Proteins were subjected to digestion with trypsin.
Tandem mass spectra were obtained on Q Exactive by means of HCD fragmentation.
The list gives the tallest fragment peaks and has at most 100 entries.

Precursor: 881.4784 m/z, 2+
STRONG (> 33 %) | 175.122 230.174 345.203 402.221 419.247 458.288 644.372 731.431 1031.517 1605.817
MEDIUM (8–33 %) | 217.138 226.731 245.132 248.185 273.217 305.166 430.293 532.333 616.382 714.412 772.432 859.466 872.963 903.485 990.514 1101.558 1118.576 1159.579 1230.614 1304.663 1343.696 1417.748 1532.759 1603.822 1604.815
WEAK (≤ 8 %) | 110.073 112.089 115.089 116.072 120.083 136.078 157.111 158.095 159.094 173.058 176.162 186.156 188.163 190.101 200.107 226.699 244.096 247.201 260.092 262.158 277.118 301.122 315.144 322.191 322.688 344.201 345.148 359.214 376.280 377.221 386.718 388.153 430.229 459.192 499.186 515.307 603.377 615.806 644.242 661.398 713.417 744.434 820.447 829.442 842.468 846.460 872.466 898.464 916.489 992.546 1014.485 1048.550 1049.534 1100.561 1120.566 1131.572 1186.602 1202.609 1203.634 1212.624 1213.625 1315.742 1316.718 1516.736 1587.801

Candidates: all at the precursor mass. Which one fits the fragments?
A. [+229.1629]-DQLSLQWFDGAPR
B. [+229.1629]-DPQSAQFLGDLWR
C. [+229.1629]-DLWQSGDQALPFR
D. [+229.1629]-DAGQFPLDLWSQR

(C)
In terms of matched b and y ions, the counts are 5 for A, 4 for B, 22 for C and 5 for D.

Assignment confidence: high, 99%
Annotation: 175.12 = y1; 322.19 = y2; 419.25 = y3; 532.33 = y4; 603.38 = y5; 731.43 = y6; 846.46 = y7; 903.49 = y8; 990.51 = y9; 1118.58 = y10; 1304.66 = y11; 1417.75 = y12; 345.20 = b1; 458.29 = b2; 644.37 = b3; 772.43 = b4; 859.47 = b5; 916.49 = b6; 1031.52 = b7; 1159.58 = b8; 1230.61 = b9; 1343.70 = b10; 157.11 = y1-H2O; 158.10 = y1-NH3; 305.17 = y2-NH3; 402.22 = y3-NH3; 515.31 = y4-NH3; 1100.56 = y10-H2O; 1101.56 = y10-NH3; 1014.49 = b7-NH3; 430.29 = a2; 744.43 = a4; 1131.57 = a8; 1202.61 = a9; 872.47 = prec-H2O 2+; 872.96 = prec-NH3 2+; 173.06 = GD internal; 200.11 = QA internal; 217.14 = PF-CO internal; 244.10 = DQ internal; 245.13 = PF internal; 260.09 = SGD internal; 301.12 = GDQ internal; 388.15 = QSGD internal; 112.09 = imm R-NH3; 120.08 = imm F; 159.09 = imm W; 230.17 = intact tag